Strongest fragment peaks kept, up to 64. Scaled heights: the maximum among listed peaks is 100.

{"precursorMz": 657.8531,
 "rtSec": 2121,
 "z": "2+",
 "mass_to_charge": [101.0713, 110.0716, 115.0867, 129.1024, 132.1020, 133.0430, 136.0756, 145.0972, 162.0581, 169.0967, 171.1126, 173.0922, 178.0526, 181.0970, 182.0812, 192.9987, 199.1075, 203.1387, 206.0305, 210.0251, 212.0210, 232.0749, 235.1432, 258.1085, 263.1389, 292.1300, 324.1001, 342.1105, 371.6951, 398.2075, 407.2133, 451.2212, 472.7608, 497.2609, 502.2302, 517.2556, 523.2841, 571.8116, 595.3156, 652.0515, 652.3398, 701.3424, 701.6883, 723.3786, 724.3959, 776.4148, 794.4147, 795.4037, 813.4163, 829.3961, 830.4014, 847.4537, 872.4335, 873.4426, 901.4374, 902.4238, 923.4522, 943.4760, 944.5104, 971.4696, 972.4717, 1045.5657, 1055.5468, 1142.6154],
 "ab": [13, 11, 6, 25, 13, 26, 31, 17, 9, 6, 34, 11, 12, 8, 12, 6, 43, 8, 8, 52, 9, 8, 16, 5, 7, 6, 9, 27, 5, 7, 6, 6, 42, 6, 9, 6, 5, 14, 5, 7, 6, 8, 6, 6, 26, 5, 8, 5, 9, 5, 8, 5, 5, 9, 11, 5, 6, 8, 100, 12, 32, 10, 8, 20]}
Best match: TAPTPAARSTASAL
P(correct): 99%
Modifications: none; Chemical formula: C55H95N17O20; Monoisotopic mass: 1313.6939 Da; Backbone bonds with an ion: 7 of 13
Ions assigned: 132.1020 [y1]; 203.1387 [y2]; 776.4148 [y8]; 847.4537 [y9]; 944.5104 [y10]; 472.7608 [y10^2+]; 1045.5657 [y11]; 523.2841 [y11^2+]; 1142.6154 [y12]; 571.8116 [y12^2+]; 173.0922 [b2]; 145.0972 [a2]

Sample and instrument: Sample: Homo sapiens. The sample: material: prefrontal cortex, sarkosyl-insoluble filament extract; clinical group: FTLD-TDP type C; extract: sarkosyl-insoluble, chymotrypsin digest; fraction: 2. The sample was digested using chymotrypsin. Note that the data were acquired on Q Exactive Plus with HCD fragmentation.